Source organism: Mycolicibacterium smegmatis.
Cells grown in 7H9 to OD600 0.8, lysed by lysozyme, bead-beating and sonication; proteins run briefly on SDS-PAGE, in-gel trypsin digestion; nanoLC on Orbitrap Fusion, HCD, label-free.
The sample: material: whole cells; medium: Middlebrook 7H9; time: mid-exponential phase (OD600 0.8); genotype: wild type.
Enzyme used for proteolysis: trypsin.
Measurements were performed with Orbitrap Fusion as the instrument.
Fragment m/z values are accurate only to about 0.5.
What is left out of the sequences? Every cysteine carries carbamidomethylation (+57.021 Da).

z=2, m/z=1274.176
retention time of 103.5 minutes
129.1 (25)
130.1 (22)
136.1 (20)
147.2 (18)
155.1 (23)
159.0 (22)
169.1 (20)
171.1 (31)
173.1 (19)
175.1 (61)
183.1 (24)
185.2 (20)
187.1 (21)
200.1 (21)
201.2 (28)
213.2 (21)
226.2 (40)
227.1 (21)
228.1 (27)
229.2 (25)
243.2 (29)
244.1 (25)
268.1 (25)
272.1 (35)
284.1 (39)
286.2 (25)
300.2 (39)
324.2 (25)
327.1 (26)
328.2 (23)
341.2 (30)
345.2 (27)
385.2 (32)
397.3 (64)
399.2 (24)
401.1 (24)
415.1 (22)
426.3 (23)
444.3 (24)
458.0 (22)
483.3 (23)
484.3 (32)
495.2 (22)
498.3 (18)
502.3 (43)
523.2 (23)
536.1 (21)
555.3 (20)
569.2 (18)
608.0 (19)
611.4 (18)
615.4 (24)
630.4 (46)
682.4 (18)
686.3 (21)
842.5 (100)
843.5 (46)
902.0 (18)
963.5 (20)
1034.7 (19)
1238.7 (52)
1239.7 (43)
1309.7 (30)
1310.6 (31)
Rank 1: ATAVTPGLESPTIAPLADPDWVAVR [0.90]
Modifications: none | Formula: C115H183N29O36 | Monoisotopic mass: 2546.3381 Da | Intensity explained: 32% | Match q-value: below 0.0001 | From protein: ATP phosphoribosyltransferase (hisG, A0QZX1) | Taxon: Mycolicibacterium smegmatis | Residues the ladder does not order: A1-T2, V4-I13, A14-D18, P19-D20, W21-V22, A23-V24
Explained peaks: y(1) at 175.1 | y(3) at 345.2 | y(5) at 630.4 | y(7) at 842.5 | y(12) at 1309.7 | b(2) at 173.1 | b(3) at 244.1 | b(2)-H2O at 155.1 | b(3)-H2O at 226.2 | b(6)-H2O at 523.2 | b(5)-H2O or y(4)-H2O at 426.3 | b(5) or y(4) at 444.3 | y(11) or b(13) at 1238.7 | immonium W at 159.0 | y(7) isotope at 843.5 | y(12) isotope at 1310.6